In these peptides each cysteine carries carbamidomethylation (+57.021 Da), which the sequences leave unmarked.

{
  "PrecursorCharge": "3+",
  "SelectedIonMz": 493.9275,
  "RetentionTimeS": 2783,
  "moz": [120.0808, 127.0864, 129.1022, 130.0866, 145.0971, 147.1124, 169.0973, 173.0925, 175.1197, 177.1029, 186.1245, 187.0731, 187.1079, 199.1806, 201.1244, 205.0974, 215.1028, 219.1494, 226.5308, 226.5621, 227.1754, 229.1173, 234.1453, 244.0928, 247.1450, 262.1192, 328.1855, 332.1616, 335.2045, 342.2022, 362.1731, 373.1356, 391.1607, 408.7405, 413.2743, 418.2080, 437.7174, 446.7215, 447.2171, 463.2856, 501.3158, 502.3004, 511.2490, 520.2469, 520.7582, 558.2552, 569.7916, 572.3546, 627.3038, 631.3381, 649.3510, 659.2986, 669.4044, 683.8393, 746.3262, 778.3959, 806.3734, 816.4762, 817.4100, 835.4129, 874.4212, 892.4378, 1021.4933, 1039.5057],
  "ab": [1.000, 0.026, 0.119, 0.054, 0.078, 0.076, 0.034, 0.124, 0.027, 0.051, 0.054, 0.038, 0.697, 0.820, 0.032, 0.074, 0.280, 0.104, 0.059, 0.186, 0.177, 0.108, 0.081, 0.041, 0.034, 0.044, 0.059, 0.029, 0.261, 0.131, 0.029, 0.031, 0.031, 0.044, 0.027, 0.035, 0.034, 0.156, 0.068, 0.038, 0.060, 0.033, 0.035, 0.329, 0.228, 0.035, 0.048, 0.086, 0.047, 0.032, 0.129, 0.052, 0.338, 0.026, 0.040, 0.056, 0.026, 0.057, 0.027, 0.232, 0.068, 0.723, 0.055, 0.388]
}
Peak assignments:
y1 +K: 147.1124
y2 +S: 234.1453
y4 +KT: 463.2856
y6 +EG: 649.3510
y7 +E: 778.3959
y8 +G: 835.4129
y8²⁺: 418.2080
y9 +G: 892.4378
y9²⁺: 446.7215
y10 +F: 1039.5057
y10²⁺: 520.2469
y11²⁺ +V: 569.7916
y12²⁺ +D: 627.3038
y13²⁺ +L: 683.8393
b2 +LL: 227.1754
b3 +D: 342.2022
y1-H2O: 129.1022
y1-NH3: 130.0866
y5-H2O: 502.3004
y6-H2O: 631.3381
y8-H2O: 817.4100
y9-H2O: 874.4212
y9-H2O²⁺: 437.7174
y10-H2O: 1021.4933
y10-H2O²⁺: 511.2490
a2: 199.1806
FG-CO internal: 177.1029
GK internal: 186.1245
GE internal: 187.0731
DV-CO internal: 187.1079
LD-CO internal: 201.1244
FG internal: 205.0974
DV internal: 215.1028
VF-CO internal: 219.1494
LD internal: 229.1173
GGE internal: 244.0928
VF internal: 247.1450
FGG internal: 262.1192
LDV internal: 328.1855
DVF internal: 362.1731
GGEE internal: 373.1356
FGGE internal: 391.1607
imm. F: 120.0808
Proposed peptide: LLDVFGGEEGKTSK (secure, 99%)
Modified residues: none
Theoretical neutral mass: 1478.7617 Da
Explained intensity: 78%
Bond coverage: 11 of 13
Protein: Pyruvate decarboxylase (FOMPIDRAFT_1025354, S8DTF3)
Location: 516-529
Neutral mass: 1478.761 Da
Stretches of unproven order: E9-G10, K11-T12
Probable co-eluting peptide: TAFPAGGVLR (2+, m/z 494.78): b2 173.0925, y1 175.1197, y5 501.3158, y6 572.3546, y7 669.4044, y8 816.4762

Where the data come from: In terms of species, the sample is from Fomitopsis pinicola. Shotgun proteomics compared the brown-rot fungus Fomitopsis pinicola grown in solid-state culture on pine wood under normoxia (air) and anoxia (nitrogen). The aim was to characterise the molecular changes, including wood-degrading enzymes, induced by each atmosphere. Digestion was done with trypsin. Mass spectrometer: Orbitrap Exploris 480.